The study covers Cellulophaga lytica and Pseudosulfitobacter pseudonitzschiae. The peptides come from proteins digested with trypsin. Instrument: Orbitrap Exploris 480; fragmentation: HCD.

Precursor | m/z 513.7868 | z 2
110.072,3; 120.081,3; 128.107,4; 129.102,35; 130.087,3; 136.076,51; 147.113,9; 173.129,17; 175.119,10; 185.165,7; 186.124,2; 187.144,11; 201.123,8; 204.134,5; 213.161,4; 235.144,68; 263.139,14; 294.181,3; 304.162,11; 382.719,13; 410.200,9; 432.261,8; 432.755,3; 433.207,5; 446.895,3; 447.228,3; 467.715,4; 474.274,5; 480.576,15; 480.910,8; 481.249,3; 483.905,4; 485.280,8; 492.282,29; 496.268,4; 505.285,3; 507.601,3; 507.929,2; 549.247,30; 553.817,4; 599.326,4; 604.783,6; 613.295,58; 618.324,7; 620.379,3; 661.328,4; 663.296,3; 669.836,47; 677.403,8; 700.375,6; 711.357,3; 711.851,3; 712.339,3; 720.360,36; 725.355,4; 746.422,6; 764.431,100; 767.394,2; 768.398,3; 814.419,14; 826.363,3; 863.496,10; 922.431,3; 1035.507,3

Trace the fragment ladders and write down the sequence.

The precursor is at m/z 513.7868, its charge is 2+, and its neutral mass is 1025.559 Da.

Start at 19.018 (water plus a proton) and follow the y series from the C-terminus:
y1 147.113: +128.095 = K
y2 294.181: +147.068 = F
y4 492.282: +198.101 = possibly P + T
y5 620.379: +128.097 = K
y6 677.403: +57.024 = G
y7 764.431: +87.028 = S
y8 863.496: +99.065 = V
Step from the final y ion to the whole peptide (MH+): 163.07 = Y

These singly charged ions give only part of the sequence: YVSGK[198.101 Da]FK.

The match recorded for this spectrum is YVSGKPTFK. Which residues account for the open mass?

Gap 198.101 -> PT (198.100)
Its calculated mass is 1025.555 Da, and the precursor gives 1025.559.

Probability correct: 99%
Peak annotations: y(1) +K = 147.113, y(2) +F = 294.181, y(4) +PT = 492.282, y(5) +K = 620.379, y(6) +G = 677.403, y(7) +S = 764.431, y(7)++ = 382.719, y(8) +V = 863.496, b(2) +YV = 263.139, y(1)-H2O = 129.102, y(1)-NH3 = 130.087, y(4)-H2O = 474.274, y(7)-H2O = 746.422, a(2) = 235.144, int GK = 186.124, Imm-F = 120.081, Imm-Y = 136.076